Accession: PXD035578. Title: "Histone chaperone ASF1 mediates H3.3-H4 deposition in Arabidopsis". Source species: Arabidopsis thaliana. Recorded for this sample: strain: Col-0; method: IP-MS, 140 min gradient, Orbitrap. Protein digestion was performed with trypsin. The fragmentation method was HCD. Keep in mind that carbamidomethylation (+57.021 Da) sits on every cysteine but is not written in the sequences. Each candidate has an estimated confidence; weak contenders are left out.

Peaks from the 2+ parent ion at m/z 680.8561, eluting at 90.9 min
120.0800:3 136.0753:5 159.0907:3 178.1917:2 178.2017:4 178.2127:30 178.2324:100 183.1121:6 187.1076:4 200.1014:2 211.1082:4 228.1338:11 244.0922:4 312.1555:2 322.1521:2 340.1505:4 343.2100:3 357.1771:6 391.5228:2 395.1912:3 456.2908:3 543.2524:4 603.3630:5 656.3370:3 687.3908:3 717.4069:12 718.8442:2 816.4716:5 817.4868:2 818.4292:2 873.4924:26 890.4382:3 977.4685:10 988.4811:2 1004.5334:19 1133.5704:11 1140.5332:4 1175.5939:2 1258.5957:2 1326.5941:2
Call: LNEMGVNFLRPA
Probability: 99%
Alternatives: none in contention
Mods: none
Observed mass: 1359.698 Da
Stretches of unproven order: L1-N2, P11-A12
Peak identities: [(120.0800, "F immonium"), (187.1076, "y2"), (211.1082, "b2-NH3"), (228.1338, "b2"), (340.1505, "b3-NH3"), (343.2100, "y3"), (357.1771, "b3"), (456.2908, "y4"), (603.3630, "y5"), (717.4069, "y6"), (816.4716, "y7"), (873.4924, "y8"), (1004.5334, "y9"), (1133.5704, "y10")]